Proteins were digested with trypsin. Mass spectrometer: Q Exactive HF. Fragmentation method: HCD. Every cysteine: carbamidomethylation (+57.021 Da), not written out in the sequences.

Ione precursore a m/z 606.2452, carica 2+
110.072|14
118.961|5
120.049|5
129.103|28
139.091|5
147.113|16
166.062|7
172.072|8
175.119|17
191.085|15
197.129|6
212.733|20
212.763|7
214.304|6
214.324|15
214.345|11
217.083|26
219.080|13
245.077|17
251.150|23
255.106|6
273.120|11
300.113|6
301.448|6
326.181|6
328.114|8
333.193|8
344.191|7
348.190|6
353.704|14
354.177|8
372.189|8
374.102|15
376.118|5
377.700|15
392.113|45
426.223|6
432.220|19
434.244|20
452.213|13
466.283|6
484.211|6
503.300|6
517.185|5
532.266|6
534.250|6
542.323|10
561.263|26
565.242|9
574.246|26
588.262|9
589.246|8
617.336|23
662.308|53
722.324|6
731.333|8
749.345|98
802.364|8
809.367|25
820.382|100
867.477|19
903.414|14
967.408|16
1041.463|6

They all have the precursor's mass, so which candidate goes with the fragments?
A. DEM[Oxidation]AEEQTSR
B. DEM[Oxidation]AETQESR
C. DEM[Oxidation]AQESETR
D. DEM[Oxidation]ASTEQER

Best fit: D
Matched b and y ion counts: 7 for A, 7 for B, 7 for C and 10 for D.

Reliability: 99%
Interpreted peaks:
175.119 → y1 +R
432.220 → y3 +QE
561.263 → y4 +E
662.308 → y5 +T
749.345 → y6 +S
820.382 → y7 +A
967.408 → y8 +M[Oxidation]
484.211 → y8++
245.077 → b2 +DE
392.113 → b3 +M[Oxidation]
731.333 → y6-H2O
802.364 → y7-H2O
903.414 → y8-CH4SO
452.213 → y8-CH4SO++
328.114 → b3-CH4SO
374.102 → b3-H2O
217.083 → a2
574.246 → precursor-CH4SO++
191.085 → int. M[Oxidation]A-CO
219.080 → int. M[Oxidation]A